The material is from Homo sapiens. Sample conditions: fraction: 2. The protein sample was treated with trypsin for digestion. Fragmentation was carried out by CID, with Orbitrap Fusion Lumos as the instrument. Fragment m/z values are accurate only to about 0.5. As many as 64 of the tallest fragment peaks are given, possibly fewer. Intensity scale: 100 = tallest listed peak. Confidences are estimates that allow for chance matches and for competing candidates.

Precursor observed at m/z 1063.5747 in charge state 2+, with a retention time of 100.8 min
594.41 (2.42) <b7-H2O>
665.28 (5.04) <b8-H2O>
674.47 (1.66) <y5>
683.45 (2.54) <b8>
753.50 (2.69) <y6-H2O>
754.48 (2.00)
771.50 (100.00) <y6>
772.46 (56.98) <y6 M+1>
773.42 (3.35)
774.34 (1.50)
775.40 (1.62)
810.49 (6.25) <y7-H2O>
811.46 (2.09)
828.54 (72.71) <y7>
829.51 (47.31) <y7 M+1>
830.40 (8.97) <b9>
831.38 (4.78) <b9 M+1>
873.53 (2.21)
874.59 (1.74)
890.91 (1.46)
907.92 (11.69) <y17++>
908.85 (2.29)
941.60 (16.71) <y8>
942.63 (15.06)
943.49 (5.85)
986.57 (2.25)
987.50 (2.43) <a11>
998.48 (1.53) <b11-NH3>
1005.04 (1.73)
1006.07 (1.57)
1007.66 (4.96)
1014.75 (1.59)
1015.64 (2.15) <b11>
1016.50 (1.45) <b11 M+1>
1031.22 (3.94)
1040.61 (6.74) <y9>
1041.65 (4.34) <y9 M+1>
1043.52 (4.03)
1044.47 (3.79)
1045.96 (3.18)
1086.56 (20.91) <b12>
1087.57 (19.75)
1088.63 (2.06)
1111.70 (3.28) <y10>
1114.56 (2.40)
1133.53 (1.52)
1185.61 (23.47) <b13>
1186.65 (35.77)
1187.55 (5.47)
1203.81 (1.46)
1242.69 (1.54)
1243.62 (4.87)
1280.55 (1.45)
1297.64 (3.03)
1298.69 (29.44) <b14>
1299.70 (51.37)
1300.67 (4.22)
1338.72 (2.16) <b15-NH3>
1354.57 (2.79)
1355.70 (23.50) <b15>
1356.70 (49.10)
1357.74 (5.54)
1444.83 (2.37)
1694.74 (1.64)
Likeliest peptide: [Acetyl]-AGAAPTTAFGQAVIGPPGSGK[TMT6plex]
Est. probability: 99%
Modified residues: acetylation on the N-terminus and a TMT 6/10/11-plex tag on K21
Calculated mass: 2125.1371 Da
Share of listed intensity explained: 64%
Cleavages seen: 9 of 20
From protein: GPN-loop GTPase 2 (GPN2, Q9H9Y4)
Location: 2-22
Organism: Homo sapiens
Observed mass: 2125.135 Da
Order not fixed by the main ion series: A1-A4, P5-A8, G10-Q11, P17-K21